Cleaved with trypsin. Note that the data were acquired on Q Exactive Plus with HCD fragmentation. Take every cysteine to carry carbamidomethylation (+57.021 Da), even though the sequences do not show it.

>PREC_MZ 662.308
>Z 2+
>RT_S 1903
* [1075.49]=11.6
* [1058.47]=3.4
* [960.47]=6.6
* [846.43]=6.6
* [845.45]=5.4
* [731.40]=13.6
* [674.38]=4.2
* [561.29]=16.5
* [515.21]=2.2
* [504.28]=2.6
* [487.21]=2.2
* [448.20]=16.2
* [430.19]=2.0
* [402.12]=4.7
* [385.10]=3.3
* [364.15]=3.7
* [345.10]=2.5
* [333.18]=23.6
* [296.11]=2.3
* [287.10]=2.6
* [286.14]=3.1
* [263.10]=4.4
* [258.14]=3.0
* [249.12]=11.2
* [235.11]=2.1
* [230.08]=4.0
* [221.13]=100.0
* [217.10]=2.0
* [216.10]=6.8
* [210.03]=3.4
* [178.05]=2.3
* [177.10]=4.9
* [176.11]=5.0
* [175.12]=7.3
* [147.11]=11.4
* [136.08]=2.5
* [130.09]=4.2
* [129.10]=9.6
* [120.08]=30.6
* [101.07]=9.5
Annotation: no ion series assigned
Proposed peptide: unidentified
Observed mass: 1322.601 Da